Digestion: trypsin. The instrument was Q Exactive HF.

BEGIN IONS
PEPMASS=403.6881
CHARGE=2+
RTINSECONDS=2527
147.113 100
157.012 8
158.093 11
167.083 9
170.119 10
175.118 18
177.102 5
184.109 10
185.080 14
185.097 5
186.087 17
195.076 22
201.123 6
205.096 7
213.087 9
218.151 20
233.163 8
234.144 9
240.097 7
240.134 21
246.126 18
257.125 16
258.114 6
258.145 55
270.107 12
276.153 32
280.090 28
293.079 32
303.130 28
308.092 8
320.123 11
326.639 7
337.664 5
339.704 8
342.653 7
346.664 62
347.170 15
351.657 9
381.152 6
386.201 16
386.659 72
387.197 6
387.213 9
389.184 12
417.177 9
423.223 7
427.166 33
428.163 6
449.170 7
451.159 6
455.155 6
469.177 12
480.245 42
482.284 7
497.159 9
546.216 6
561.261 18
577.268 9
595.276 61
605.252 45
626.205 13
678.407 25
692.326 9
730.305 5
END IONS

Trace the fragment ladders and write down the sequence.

Neutral mass 805.362 Da (precursor m/z 403.6881, 2+).

Starting from water plus a proton (19.018), the y series reads from the C-terminus:
y1 147.113: +128.095 = K
y2 276.153: +129.040 = E
y3 423.223: +147.070 = F
y4 480.245: +57.022 = G
y5 595.276: +115.031 = D
y6 692.326: +97.050 = P
Remainder from the last y ion to MH+: 114.04 = N

NPDGFEK matches; calculated mass 805.361 Da.

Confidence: firm, 99%
Annotation:
m/z 147.113: y1
m/z 184.109: a2
m/z 195.076: b2-NH3
m/z 258.145: y2-H2O
m/z 270.107: internal PDG
m/z 276.153: y2
m/z 320.123: internal DGF
m/z 337.664: y6-H2O++
m/z 346.664: y6++
m/z 417.177: internal PDGF
m/z 423.223: y3
m/z 449.170: internal DGFE
m/z 480.245: y4
m/z 546.216: internal PDGFE
m/z 577.268: y5-H2O
m/z 595.276: y5
m/z 692.326: y6